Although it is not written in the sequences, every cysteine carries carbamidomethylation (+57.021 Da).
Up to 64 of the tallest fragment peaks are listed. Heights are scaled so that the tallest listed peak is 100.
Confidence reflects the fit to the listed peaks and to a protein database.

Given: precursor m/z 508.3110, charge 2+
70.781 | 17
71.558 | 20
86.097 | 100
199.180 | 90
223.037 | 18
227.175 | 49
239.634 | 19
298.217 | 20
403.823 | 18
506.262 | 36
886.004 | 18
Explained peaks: 86.097: imm. L/I | 199.180: a2 | 227.175: b2 | 298.217: b3 | 506.262: y5
Leading candidate: LIAIVGTNSK
Conf.: highly likely
Next best: nothing close
PTMs: none; Elemental formula: C45H82N12O14; Source protein: NADPH-dependent FMN reductase (SPD_1301, A0A0H2ZP54); Residues: 4-13; Species: Streptococcus pneumoniae; Neutral mass: 1014.607 Da; Residues the ladder does not order: I4-V5, G6-K10

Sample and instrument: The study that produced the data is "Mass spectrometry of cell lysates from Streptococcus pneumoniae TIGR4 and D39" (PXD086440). Organisms in this study: Streptococcus pneumoniae TIGR4 and Streptococcus pneumoniae D39. Recorded for this sample: strain: TIGR4; genotype: wild type; material: cell lysate; extract: size-exclusion fractions 4-5, >10 kDa, SDS-PAGE band. Proteolysis was carried out with trypsin. The mass spectrometer used for acquisition was Q Exactive HF.